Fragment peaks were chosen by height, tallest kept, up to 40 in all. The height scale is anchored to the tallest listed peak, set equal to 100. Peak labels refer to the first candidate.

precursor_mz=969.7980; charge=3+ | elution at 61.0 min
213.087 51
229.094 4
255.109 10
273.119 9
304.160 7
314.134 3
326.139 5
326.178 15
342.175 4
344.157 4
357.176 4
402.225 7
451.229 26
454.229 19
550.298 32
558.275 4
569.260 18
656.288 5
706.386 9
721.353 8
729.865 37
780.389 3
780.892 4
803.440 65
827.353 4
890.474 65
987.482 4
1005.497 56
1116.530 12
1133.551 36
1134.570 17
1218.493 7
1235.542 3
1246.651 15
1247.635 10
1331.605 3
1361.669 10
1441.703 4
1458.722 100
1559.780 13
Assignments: 304.16 y2 | 451.23 y3 | 550.30 y4 | 706.39 y6 | 803.44 y7 | 402.23 y7²⁺ | 890.47 y8 | 1005.50 y9 | 1133.55 y10 | 1246.65 y11 | 1361.67 y12 | 1458.72 y13 | 729.87 y13²⁺ | 1559.78 y14 | 780.39 y14²⁺ | 273.12 b3 | 344.16 b4 | 987.48 y9-H2O | 1116.53 y10-NH3 | 558.28 y10-H2O²⁺ | 1441.70 y13-NH3 | 721.35 y13-NH3²⁺ | 255.11 b3-H2O | 827.35 b9-NH3 | 1218.49 b12-NH3 | 213.09 PD internal | 229.09 NN internal | 314.13 TPD internal | 342.18 NNL internal | 357.18 DLQ internal | 454.23 PDLQ internal | 569.26 PDLQD internal | 656.29 PDLQDS internal | 780.89 y14²⁺ M+1
Best hit: ANSASANDLYNNLTPDLQDSPGVVFER
Confidence: 99%
Modified residues: none
Molecular formula: C124H191N35O46
Monoisotopic mass: 2906.3682 Da
Precursor error: +1.3 ppm
Explained intensity: 92%
Cleavages seen: 14 of 26
Species: Caulobacter vibrioides
Residues the ladder does not order: A1-S3, S5-L13, G22-V23, E26-R27

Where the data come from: The analysed material came from Caulobacter vibrioides. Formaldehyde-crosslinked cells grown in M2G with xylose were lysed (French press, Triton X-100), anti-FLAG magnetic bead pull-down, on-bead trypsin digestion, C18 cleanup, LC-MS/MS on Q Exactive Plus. Conditions of this sample: strain: NA1000 derivative; material: cells; extract: anti-FLAG co-immunoprecipitation after formaldehyde crosslinking. The sample was digested using trypsin. Mass spectrometer: Q Exactive Plus. Fragmentation method: HCD.